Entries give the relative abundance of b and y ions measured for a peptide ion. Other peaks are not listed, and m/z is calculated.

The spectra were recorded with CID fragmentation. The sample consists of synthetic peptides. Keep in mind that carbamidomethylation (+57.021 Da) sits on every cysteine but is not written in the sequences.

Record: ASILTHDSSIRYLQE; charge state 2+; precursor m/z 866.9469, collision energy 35
[272.160,1] "b3"
[276.119,2] "y2"
[385.245,2] "b4"
[389.203,1] "y3"
[413.209,1] "b8 2+"
[486.292,3] "b5"
[498.261,1] "y8 2+"
[513.267,1] "b10 2+"
[552.266,3] "y4"
[591.317,5] "b11 2+"
[623.351,6] "b6"
[624.304,19] "y10 2+"
[672.849,20] "b12 2+"
[674.828,15] "y11 2+"
[708.367,25] "y5"
[729.391,31] "b13 2+"
[731.370,13] "y12 2+"
[738.378,25] "b7"
[787.912,7] "y13 2+"
[793.420,100] "b14 2+"
[821.452,9] "y6"
[825.410,7] "b8"
[831.428,5] "y14 2+"
[908.484,13] "y7"
[912.442,4] "b9"
[995.516,43] "y8"
[1025.526,7] "b10"
[1110.543,48] "y9"
[1181.627,12] "b11"
[1247.601,44] "y10"
[1344.691,5] "b12"
[1348.649,28] "y11"
[1457.775,17] "b13"
[1461.733,5] "y12"
[1574.817,1] "y13"
[1585.833,1] "b14"

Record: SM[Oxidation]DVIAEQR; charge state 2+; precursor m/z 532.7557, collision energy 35
[175.119,3] "y1"
[235.075,13] "b2"
[252.132,1] "y4 2+"
[303.178,17] "y2"
[308.674,1] "y5 2+"
[350.102,20] "b3"
[358.208,1] "y6 2+"
[432.220,25] "y3"
[449.170,48] "b4"
[489.240,3] "y8 2+"
[503.257,73] "y4"
[562.254,27] "b5"
[616.341,100] "y5"
[633.291,10] "b6"
[715.410,17] "y6"
[762.334,9] "b7"
[830.437,62] "y7"
[890.392,5] "b8"

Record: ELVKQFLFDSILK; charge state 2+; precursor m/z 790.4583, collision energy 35
[243.134,10] "b2"
[260.197,9] "y2"
[342.202,7] "b3"
[373.216,2] "b6 2+"
[373.281,2] "y3"
[429.758,1] "b7 2+"
[460.313,53] "y4"
[470.297,4] "b4"
[503.292,3] "b8 2+"
[555.813,1] "y9 2+"
[575.340,21] "y5"
[598.356,15] "b5"
[604.322,8] "b10 2+"
[619.861,67] "y10 2+"
[660.864,5] "b11 2+"
[669.395,49] "y11 2+"
[717.406,4] "b12 2+"
[722.408,37] "y6"
[725.937,24] "y12 2+"
[745.424,13] "b6"
[835.492,37] "y7"
[858.508,8] "b7"
[982.561,86] "y8"
[1005.577,9] "b8"
[1110.619,100] "y9"
[1120.604,37] "b9"
[1207.636,5] "b10"
[1238.714,32] "y10"
[1320.720,14] "b11"
[1337.783,11] "y11"
[1433.804,10] "b12"
[1450.867,1] "y12"

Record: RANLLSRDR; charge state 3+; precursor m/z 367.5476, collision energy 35
[114.576,1] "b2 2+"
[175.119,43] "y1"
[223.627,1] "y3 2+"
[228.140,1] "b4 2+"
[228.146,1] "b2"
[267.143,1] "y4 2+"
[284.682,1] "b5 2+"
[290.146,4] "y2"
[323.685,3] "y5 2+"
[328.198,3] "b6 2+"
[342.188,22] "b3"
[380.227,3] "y6 2+"
[406.248,6] "b7 2+"
[437.249,6] "y7 2+"
[446.247,1] "y3"
[455.272,38] "b4"
[463.762,100] "b8 2+"
[472.767,23] "y8 2+"
[533.279,3] "y4"
[568.357,3] "b5"
[646.363,1] "y5"
[655.389,1] "b6"
[759.447,1] "y6"

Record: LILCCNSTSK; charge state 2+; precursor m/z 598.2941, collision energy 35
[227.175,25] "b2"
[234.145,3] "y2"
[268.637,1] "y5 2+"
[335.193,3] "y3"
[340.259,7] "b3"
[348.653,1] "y6 2+"
[422.225,5] "y4"
[428.668,7] "y7 2+"
[485.210,100] "y8 2+"
[500.290,4] "b4"
[536.267,6] "y5"
[541.752,7] "y9 2+"
[660.321,2] "b5"
[696.298,28] "y6"
[774.364,2] "b6"
[856.329,53] "y7"
[861.396,2] "b7"
[962.443,2] "b8"
[969.413,99] "y8"
[1049.475,1] "b9"
[1082.497,2] "y9"

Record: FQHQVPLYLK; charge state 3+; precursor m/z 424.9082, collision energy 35
[147.113,3] "y1"
[207.100,1] "b3 2+"
[212.134,1] "y3 2+"
[260.197,1] "y2"
[271.130,4] "b4 2+"
[276.134,3] "b2"
[317.202,64] "y5 2+"
[320.664,39] "b5 2+"
[366.736,1] "y6 2+"
[369.190,4] "b6 2+"
[413.193,15] "b3"
[430.766,1] "y7 2+"
[499.295,10] "y8 2+"
[507.264,3] "b8 2+"
[536.344,7] "y4"
[541.252,8] "b4"
[563.324,5] "y9 2+"
[563.806,5] "b9 2+"
[633.397,100] "y5"
[640.320,21] "b5"
[732.465,1] "y6"
[850.457,1] "b7"
[860.524,1] "y7"
[1013.520,1] "b8"

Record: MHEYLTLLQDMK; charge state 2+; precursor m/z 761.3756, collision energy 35
[269.107,50] "b2"
[278.153,15] "y2"
[374.207,1] "y6 2+"
[388.176,1] "b6 2+"
[393.180,9] "y3"
[398.149,36] "b3"
[481.273,1] "y8 2+"
[501.260,2] "b8 2+"
[521.239,14] "y4"
[561.213,18] "b4"
[565.289,1] "b9 2+"
[622.803,4] "b10 2+"
[627.326,1] "y10 2+"
[634.323,27] "y5"
[674.297,34] "b5"
[688.323,3] "b11 2+"
[695.855,53] "y11 2+"
[747.407,20] "y6"
[775.344,9] "b6"
[848.455,55] "y7"
[888.428,19] "b7"
[961.539,36] "y8"
[1001.512,24] "b8"
[1124.602,62] "y9"
[1129.571,12] "b9"
[1244.598,23] "b10"
[1253.645,100] "y10"
[1375.638,7] "b11"
[1390.703,2] "y11"

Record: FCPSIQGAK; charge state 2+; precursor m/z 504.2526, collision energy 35
[147.113,1] "y1"
[202.119,1] "y4 2+"
[218.150,1] "y2"
[275.171,1] "y3"
[302.177,1] "y6 2+"
[308.106,48] "b2"
[350.703,1] "y7 2+"
[403.230,2] "y4"
[405.159,1] "b3"
[430.718,3] "y8 2+"
[492.191,1] "b4"
[516.314,1] "y5"
[603.346,1] "y6"
[605.275,1] "b5"
[700.399,100] "y7"
[733.334,1] "b6"
[790.355,1] "b7"
[860.429,3] "y8"
[861.392,1] "b8"

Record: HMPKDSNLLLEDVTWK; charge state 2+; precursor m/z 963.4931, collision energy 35
[269.107,2] "b2"
[333.192,2] "y2"
[366.159,1] "b3"
[434.240,4] "y3"
[462.224,1] "b8 2+"
[494.254,2] "b4"
[502.277,2] "y8 2+"
[533.308,10] "y4"
[575.308,2] "b10 2+"
[609.281,6] "b5"
[639.829,4] "b11 2+"
[648.335,7] "y5"
[659.356,2] "y11 2+"
[696.313,2] "b6"
[697.343,2] "b12 2+"
[777.378,8] "y6"
[780.917,4] "y13 2+"
[797.401,2] "b14 2+"
[810.356,3] "b7"
[829.443,100] "y14 2+"
[890.440,29] "b15 2+"
[890.462,29] "y7"
[894.964,32] "y15 2+"
[923.440,12] "b8"
[1003.546,8] "y8"
[1036.524,5] "b9"
[1116.630,3] "y9"
[1149.609,7] "b10"
[1230.673,4] "y10"
[1278.651,7] "b11"
[1317.705,15] "y11"
[1393.678,11] "b12"
[1432.732,8] "y12"
[1492.746,5] "b13"
[1560.827,1] "y13"
[1593.794,5] "b14"
[1657.880,80] "y14"
[1779.873,1] "b15"
[1788.920,1] "y15"

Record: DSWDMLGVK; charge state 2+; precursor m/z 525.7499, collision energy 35
[147.113,1] "y1"
[203.066,20] "b2"
[246.181,5] "y2"
[274.167,1] "y5 2+"
[303.203,33] "y3"
[331.681,1] "y6 2+"
[389.146,9] "b3"
[416.287,31] "y4"
[424.720,83] "y7 2+"
[468.236,9] "y8 2+"
[504.173,12] "b4"
[547.327,23] "y5"
[635.213,6] "b5"
[662.354,100] "y6"
[748.297,16] "b6"
[805.319,6] "b7"
[848.433,90] "y7"
[904.387,32] "b8"
[935.466,1] "y8"

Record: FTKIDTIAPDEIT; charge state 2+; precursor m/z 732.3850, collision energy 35
[233.150,1] "y2"
[249.123,1] "b2"
[353.692,1] "b6 2+"
[362.192,1] "y3"
[377.218,2] "b3"
[410.234,1] "b7 2+"
[445.753,1] "b8 2+"
[477.219,1] "y4"
[490.302,4] "b4"
[494.279,1] "b9 2+"
[551.793,1] "b10 2+"
[574.272,79] "y5"
[605.329,9] "b5"
[645.309,100] "y6"
[672.856,19] "b12 2+"
[706.377,5] "b6"
[758.393,3] "y7"
[819.461,91] "b7"
[859.441,5] "y8"
[890.498,93] "b8"
[974.468,2] "y9"
[987.551,2] "b9"
[1087.552,5] "y10"
[1102.578,4] "b10"
[1215.647,4] "y11"
[1231.620,17] "b11"
[1316.694,1] "y12"
[1344.705,2] "b12"

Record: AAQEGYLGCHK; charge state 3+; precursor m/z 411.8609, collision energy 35
[136.074,1] "imm Y"
[143.081,8] "b2"
[147.113,1] "y1"
[251.116,1] "y4 2+"
[271.140,2] "b3"
[284.172,1] "y2"
[307.658,2] "y5 2+"
[389.189,1] "y6 2+"
[400.183,2] "b4"
[417.700,3] "y7 2+"
[444.202,1] "y3"
[457.204,1] "b5"
[482.221,22] "y8 2+"
[501.224,3] "y4"
[544.235,1] "b10 2+"
[546.251,100] "y9 2+"
[581.769,10] "y10 2+"
[614.308,1] "y5"
[620.267,1] "b6"
[777.371,1] "y6"
[834.393,1] "y7"
[963.435,1] "y8"

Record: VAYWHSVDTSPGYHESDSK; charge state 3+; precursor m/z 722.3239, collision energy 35
[234.145,12] "y2"
[329.161,1] "b5 2+"
[334.176,2] "b3"
[349.172,1] "y3"
[351.656,1] "y6 2+"
[422.211,1] "b7 2+"
[433.188,1] "y7 2+"
[436.204,3] "y4"
[461.699,2] "y8 2+"
[479.725,1] "b8 2+"
[510.225,28] "y9 2+"
[520.255,3] "b4"
[530.248,1] "b9 2+"
[553.741,4] "y10 2+"
[565.246,5] "y5"
[604.265,6] "y11 2+"
[622.291,1] "b11 2+"
[650.801,1] "b12 2+"
[657.314,5] "b5"
[661.778,4] "y12 2+"
[702.305,11] "y6"
[711.313,4] "y13 2+"
[732.333,1] "b13 2+"
[744.346,3] "b6"
[754.829,7] "y14 2+"
[800.863,4] "b14 2+"
[823.358,22] "y15 2+"
[843.415,6] "b7"
[865.369,6] "y7"
[865.384,6] "b15 2+"
[908.900,1] "b16 2+"
[922.390,4] "y8"
[958.442,15] "b8"
[966.413,100] "b17 2+"
[997.929,10] "y17 2+"
[1009.929,4] "b18 2+"
[1019.443,17] "y9"
[1033.448,4] "y18 2+"
[1059.489,2] "b9"
[1106.475,2] "y10"
[1146.521,5] "b10"
[1207.523,1] "y11"
[1243.574,1] "b11"
[1300.596,1] "b12"
[1322.550,1] "y12"
[1421.618,1] "y13"
[1463.659,1] "b13"
[1508.650,1] "y14"
[1600.718,1] "b14"